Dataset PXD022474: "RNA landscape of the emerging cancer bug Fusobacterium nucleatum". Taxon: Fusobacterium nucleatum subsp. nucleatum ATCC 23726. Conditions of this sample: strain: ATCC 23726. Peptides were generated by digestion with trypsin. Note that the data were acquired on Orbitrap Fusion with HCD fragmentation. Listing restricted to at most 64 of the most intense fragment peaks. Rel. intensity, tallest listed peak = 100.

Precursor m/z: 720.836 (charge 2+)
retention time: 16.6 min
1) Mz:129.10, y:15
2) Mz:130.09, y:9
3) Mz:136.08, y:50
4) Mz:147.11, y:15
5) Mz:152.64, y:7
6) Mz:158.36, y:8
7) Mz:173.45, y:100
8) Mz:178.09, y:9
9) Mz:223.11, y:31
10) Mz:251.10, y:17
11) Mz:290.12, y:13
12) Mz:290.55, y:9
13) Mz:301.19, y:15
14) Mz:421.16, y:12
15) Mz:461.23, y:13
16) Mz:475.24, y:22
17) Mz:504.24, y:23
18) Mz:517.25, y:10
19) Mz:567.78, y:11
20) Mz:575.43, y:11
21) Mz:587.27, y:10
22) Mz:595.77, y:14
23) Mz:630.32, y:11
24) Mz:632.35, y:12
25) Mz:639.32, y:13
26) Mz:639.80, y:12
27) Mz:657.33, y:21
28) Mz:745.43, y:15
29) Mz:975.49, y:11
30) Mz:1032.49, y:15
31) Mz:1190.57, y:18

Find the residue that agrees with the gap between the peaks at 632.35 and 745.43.
Between the peaks lies a gap of 113.08, matching leucine or isoleucine (L/I), for which the residue mass is 113.08.

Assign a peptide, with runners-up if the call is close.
{"YSGTGDDLKNNEK": "99%"}

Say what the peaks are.
147.11	y1
504.24	y4
632.35	y5
745.43	y6
975.49	y8
1032.49	y9
1190.57	y11
639.32	y12^2
251.10	b2
129.10	y1-18
130.09	y1-17
587.27	y11-17^2
290.12	b3-18
223.11	a2
136.08	immonium Y